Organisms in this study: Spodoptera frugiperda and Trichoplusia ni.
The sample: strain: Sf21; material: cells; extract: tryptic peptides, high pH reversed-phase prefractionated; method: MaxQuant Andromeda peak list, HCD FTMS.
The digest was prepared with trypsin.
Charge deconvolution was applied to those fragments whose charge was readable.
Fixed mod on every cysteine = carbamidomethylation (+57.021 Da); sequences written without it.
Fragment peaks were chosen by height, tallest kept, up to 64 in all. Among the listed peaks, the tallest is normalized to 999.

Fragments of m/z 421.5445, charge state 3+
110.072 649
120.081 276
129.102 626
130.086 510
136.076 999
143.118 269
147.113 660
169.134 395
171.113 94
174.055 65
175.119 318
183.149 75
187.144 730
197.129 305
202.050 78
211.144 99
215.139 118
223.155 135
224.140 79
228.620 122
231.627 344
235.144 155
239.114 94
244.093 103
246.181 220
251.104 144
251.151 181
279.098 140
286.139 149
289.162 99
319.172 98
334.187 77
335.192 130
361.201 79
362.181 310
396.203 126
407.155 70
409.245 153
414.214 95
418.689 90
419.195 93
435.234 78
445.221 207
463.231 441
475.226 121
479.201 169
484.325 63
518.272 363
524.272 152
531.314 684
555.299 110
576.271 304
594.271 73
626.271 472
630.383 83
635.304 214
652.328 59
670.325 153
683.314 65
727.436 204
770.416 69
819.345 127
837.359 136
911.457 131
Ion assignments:
  147.113 y1 +K
  246.181 y2 +V
  409.245 y3 +Y
  524.272 y4 +D
  652.328 y5 +Q
  129.102 y1-H2O
  130.086 y1-NH3
  635.304 y5-NH3
  224.140 b2-H2O
  361.201 b3-H2O
  362.181 b3-NH3
  463.231 b4-NH3
  231.627 b4-H2O++
  594.271 b5-NH3
  837.359 b7-NH3
  418.689 b7-H2O++
  407.155 int QDY
  110.072 imm(H)
  136.076 imm(Y)
Match: QLHTMQDYVK
Assignment confidence: 99%
Also possible: none found
PTMs: none
Matched intensity: 42%